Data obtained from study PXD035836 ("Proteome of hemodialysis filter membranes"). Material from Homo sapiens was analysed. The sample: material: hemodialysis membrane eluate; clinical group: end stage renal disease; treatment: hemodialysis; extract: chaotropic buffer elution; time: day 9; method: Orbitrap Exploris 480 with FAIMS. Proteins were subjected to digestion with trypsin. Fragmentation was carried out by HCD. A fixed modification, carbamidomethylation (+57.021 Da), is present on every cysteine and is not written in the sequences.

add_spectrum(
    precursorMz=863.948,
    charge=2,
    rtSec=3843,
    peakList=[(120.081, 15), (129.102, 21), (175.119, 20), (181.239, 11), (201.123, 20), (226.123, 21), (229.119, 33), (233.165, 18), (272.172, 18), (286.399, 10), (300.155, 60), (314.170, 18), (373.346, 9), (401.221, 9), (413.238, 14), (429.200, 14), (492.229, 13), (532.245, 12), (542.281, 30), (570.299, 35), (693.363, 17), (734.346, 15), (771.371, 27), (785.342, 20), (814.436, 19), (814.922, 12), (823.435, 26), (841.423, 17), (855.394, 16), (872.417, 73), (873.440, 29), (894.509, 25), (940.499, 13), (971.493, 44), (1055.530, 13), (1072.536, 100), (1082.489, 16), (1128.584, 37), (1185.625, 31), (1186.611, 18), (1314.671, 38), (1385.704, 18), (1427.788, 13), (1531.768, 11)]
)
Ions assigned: y1 +R at 175.119, y2 +P at 272.172, y5 +PSN at 570.299, y7 +NS at 771.371, y8 +T at 872.417, y9 +V at 971.493, y10 +T at 1072.536, y11 +I at 1185.625, y12 +E at 1314.671, b2 +DI at 229.119, b3 +A at 300.155, b4 +L at 413.238, b5 +E at 542.281, y8-NH3 at 855.394, a2 at 201.123, internal-ALE at 314.170
First choice: DIALEITVTNSPSNPR
Match confidence: 99%
Modified residues: none; Elemental formula: C73H123N21O27; Matched intensity: 55%; Cleavages seen: 11 of 15; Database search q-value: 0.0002; Protein: Integrin alpha-6 (ITGA6, P23229); Location: 710-725; Observed mass: 1725.881 Da; Residues the ladder does not order: D1-I2, N10-S11, P12-N14